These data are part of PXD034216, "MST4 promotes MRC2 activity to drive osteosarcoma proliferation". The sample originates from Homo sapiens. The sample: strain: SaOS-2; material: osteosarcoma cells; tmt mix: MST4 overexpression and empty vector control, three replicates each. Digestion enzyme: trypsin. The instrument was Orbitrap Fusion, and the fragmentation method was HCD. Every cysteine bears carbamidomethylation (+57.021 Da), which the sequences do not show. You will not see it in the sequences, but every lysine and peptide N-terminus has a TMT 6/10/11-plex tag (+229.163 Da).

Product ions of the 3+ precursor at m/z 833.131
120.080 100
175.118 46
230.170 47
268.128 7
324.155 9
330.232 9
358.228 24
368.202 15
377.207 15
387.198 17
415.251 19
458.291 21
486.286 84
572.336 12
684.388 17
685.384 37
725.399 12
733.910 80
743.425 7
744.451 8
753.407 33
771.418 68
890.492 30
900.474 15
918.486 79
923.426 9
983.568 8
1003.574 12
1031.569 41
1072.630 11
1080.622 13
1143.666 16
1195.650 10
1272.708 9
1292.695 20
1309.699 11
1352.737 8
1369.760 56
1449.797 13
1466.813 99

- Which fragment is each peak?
  120.08 is immonium F | 175.12 is y1 | 230.17 is cleaved tag | 324.16 is internal PPE | 330.23 is a1 | 358.23 is b1 | 387.20 is y3 | 415.25 is b2 | 458.29 is a3 | 486.29 is b3 | 572.34 is y8(2+) | 684.39 is b5 | 685.38 is y10(2+) | 725.40 is y11-NH3(2+) | 733.91 is y11(2+) | 743.43 is a6 | 744.45 is y4 | 753.41 is b6-H2O | 771.42 is b6 | 890.49 is a7 | 900.47 is b7-H2O | 918.49 is b7 | 1003.57 is a8 | 1031.57 is b8 | 1072.63 is y7 | 1143.67 is y8 | 1272.71 is y9 | 1352.74 is y10-NH3 | 1369.76 is y10 | 1449.80 is y11-NH3 | 1466.81 is y11

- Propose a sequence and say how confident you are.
  QGAPTSFLPPEASQLKPDR
Conf.: 99%
Alternative assignments: -

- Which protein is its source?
  Heterogeneous nuclear ribonucleoprotein U-like protein 1 (HNRNPUL1, Q9BUJ2), residues 147 to 165.

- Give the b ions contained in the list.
  b1, b2, b3, b5, b6, b7 and b8.

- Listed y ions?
  y1, y3, y4, y7, y8, y9, y10 and y11.